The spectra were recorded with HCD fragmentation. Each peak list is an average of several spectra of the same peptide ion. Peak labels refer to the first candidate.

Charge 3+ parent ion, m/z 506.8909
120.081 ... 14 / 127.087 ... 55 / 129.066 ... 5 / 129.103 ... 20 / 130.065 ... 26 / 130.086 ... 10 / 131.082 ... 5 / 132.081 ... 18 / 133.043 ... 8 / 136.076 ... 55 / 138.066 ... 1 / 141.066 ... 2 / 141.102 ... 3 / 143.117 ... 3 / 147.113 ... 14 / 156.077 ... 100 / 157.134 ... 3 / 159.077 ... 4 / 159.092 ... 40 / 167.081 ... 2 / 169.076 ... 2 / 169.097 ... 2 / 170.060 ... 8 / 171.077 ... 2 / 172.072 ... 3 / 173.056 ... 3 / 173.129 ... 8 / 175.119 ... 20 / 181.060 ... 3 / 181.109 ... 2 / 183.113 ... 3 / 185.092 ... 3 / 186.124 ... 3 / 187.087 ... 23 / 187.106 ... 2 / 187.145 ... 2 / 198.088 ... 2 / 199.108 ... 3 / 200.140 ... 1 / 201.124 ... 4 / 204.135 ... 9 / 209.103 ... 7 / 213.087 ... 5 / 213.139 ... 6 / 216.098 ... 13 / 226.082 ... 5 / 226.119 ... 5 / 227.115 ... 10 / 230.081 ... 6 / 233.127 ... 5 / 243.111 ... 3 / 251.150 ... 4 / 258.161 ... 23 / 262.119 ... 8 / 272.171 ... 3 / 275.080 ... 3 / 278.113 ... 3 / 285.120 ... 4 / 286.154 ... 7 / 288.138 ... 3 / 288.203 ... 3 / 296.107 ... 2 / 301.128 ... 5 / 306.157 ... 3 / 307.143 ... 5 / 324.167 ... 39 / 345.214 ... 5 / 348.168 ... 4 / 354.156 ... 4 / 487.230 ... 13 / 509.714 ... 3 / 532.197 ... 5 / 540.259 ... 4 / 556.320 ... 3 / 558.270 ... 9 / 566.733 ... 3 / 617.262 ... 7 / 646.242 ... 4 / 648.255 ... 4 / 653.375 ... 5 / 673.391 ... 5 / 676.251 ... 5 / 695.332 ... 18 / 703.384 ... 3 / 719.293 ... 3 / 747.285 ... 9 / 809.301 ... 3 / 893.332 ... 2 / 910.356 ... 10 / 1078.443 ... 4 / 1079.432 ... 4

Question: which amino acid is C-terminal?
The residue is histidine (H).

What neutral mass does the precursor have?
With 1.00728 as the proton mass, (m/z − 1.00728) × 3 = 1517.651 Da.

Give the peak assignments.
156.077 → y1
227.115 → y2
324.167 → y3
487.230 → y4
558.270 → y5
695.332 → y6
348.168 → y6^2+
509.714 → y8^2+
566.733 → y9^2+
617.262 → y10^2+
286.154 → b2
138.066 → y1-H2O
209.103 → y2-H2O
306.157 → y3-H2O
258.161 → a2
141.102 → internal-PA-CO
169.097 → internal-PA
198.088 → internal-TN-H2O
216.098 → internal-TN
275.080 → internal-NC[Carbamidomethyl]
288.138 → internal-WT
301.128 → internal-YH
532.197 → internal-C[Carbamidomethyl]YHA
133.043 → immonium C(cam)
136.076 → immonium Y
159.092 → immonium W

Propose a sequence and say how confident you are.
VWTNC[Carbamidomethyl]YHAYPAH 99%

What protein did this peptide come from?
Aldehyde dehydrogenase B (aldB, P37685), residues 460 to 471.

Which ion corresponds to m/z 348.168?
At m/z 348.168: y6^2+, corresponding to the last 6 residues (HAYPAH), charge 2+.